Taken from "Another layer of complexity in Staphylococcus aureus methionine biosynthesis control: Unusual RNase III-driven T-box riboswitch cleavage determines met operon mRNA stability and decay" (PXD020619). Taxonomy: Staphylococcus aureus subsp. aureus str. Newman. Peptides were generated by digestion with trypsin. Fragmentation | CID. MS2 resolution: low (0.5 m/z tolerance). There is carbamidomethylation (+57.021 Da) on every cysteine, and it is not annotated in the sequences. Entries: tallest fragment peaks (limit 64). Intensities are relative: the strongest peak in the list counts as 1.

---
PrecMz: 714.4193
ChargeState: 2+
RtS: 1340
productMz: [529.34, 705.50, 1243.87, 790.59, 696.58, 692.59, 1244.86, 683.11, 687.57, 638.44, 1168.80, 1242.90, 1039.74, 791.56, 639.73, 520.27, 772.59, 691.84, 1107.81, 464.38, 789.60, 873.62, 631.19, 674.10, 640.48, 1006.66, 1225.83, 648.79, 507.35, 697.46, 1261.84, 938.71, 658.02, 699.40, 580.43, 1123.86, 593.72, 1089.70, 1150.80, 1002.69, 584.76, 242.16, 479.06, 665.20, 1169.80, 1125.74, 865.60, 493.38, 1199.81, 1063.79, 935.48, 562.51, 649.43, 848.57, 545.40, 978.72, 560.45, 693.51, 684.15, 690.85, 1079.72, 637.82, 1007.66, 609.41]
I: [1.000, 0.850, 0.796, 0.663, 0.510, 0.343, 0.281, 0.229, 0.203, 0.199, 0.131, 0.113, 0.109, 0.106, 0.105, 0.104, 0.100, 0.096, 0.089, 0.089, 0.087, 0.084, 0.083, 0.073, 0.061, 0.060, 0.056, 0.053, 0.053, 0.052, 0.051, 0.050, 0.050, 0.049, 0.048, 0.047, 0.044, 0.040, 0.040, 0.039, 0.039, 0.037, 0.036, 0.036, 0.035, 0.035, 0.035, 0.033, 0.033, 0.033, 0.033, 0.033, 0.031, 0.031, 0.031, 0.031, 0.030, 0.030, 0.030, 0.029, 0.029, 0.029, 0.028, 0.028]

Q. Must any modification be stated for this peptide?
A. Yes, report a heavy SILAC label on R5, a heavy SILAC label on K11 and a heavy SILAC label on R12.

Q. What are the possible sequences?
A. IQETR(+10.01)PLSATK(+8.01)R(+10.01)
Probability: 99%

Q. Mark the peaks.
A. 529.34 [y9²⁺], 705.50 [prec-H2O²⁺], 1243.87 [b11], 790.59 [y7], 1244.86 [b11 isotope], 638.44 [b5], 1168.80 [y10-H2O], 1039.74 [y9-H2O], 791.56 [y7 isotope], 772.59 [y7-H2O], 1107.81 [b10], 1006.66 [b9], 1225.83 [b11-H2O], 938.71 [y8-H2O], 658.02 [y11²⁺], 580.43 [y5], 1089.70 [b10-H2O], 242.16 [b2], 479.06 [y8²⁺], 493.38 [y4], 935.48 [b8], 562.51 [y5-H2O], 848.57 [b7], 978.72 [a9], 1079.72 [a10], 1007.66 [b9 isotope]

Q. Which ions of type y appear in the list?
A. y4, y5, y7, y8, y9 and y11.

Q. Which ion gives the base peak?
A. Assignment for m/z 529.34: y9²⁺, i.e. the last 9 residues (TRPLSATKR), charge 2+.